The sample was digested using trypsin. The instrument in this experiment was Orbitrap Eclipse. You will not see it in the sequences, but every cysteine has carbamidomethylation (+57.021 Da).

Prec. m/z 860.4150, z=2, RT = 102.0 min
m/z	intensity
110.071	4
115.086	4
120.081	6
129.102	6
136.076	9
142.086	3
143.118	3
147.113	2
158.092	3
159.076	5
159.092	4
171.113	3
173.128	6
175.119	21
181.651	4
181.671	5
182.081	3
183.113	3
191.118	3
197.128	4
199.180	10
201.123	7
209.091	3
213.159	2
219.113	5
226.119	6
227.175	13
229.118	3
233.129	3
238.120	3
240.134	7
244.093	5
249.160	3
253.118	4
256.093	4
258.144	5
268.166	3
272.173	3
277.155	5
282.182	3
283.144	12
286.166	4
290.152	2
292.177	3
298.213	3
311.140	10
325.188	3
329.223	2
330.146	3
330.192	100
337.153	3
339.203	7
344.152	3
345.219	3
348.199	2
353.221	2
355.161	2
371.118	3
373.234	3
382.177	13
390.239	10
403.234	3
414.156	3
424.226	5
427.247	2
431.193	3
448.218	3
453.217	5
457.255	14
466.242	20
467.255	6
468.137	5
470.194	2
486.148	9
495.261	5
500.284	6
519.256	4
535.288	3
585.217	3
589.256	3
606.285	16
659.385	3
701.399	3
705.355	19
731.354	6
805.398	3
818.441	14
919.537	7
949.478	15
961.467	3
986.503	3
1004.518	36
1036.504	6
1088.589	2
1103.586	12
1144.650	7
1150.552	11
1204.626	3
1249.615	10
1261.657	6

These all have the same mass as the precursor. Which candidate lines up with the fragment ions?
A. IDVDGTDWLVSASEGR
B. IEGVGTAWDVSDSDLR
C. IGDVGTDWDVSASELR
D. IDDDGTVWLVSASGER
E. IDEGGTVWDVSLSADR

Choice D, IDDDGTVWLVSASGER.

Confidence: very strong
Explained peaks: 158.092 [y1-NH3], 159.092 [imm. W], 175.119 [y1], 201.123 [a2], 229.118 [b2], 240.134 [GTV-H2O internal], 258.144 [GTV internal], 344.152 [b3], 431.193 [y4-NH3], 448.218 [y4], 519.256 [y5], 589.256 [y6-NH3], 606.285 [y6], 705.355 [y7], 818.441 [y8], 986.503 [y9-H2O], 1004.518 [y9], 1103.586 [y10], 1204.626 [y11], 1261.657 [y12]